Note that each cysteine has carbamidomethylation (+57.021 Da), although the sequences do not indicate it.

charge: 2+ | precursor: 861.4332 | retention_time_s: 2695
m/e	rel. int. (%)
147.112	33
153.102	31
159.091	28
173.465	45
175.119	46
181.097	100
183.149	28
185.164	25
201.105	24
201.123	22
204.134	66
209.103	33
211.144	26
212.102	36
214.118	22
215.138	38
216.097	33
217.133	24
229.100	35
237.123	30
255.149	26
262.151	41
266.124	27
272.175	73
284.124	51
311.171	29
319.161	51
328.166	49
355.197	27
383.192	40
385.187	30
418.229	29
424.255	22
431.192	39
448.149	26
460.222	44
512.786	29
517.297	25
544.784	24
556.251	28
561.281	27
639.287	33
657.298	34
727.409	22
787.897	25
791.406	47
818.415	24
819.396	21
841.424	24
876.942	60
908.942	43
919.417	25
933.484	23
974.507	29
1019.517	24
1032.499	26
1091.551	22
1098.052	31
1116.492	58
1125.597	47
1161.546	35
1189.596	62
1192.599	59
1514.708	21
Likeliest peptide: FPGEVTSTDTGIVVDGK
Confidence: 99%
Calculated monoisotopic mass: 1720.8519 Da; Precursor mass error: -0.1 ppm; Cleavages seen: 9 of 16; Measured neutral mass: 1720.852 Da; Order taken from the database: P2-E4, S7-I12
Matched peaks: 147.112 (y1) | 204.134 (y2) | 217.133 (a2) | 319.161 (y3) | 418.229 (y4) | 431.192 (b4) | 517.297 (y5) | 787.897 (y16++) | 1091.551 (y11) | 1192.599 (y12)

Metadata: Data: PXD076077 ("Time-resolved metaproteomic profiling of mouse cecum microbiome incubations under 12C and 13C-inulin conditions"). Peptides were produced with trypsin as the protease. The fragmentation method was HCD, and the measurements were made on Orbitrap Fusion.